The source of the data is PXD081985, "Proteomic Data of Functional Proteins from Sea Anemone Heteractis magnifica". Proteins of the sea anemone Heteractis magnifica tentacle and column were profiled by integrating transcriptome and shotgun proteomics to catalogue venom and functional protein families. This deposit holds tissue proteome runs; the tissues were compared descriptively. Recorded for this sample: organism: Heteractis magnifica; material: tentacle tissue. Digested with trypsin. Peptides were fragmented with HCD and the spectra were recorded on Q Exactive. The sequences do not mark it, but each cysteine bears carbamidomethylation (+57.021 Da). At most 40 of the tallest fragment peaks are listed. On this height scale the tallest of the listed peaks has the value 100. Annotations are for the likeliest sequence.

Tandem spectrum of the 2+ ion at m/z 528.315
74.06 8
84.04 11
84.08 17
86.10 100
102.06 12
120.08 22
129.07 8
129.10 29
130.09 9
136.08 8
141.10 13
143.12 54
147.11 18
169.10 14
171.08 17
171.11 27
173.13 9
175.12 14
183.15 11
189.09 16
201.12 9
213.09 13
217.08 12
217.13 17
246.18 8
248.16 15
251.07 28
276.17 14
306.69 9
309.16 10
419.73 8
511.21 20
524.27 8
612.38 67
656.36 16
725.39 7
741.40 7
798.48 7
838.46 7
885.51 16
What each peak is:
m/z 86.10: immonium L/I
m/z 143.12: a2
m/z 171.11: b2
m/z 173.13: internal IS-CO
m/z 175.12: y1
m/z 201.12: internal IS
m/z 306.69: y5^2+
m/z 612.38: y5
m/z 798.48: y7
m/z 885.51: y8
ID: GISSVPINLR
Confidence: probable
Bonds covered: 4 of 9
Measured neutral mass: 1054.615 Da
Order not shown by the fragments: G1-I2, S4-V5, P6-L9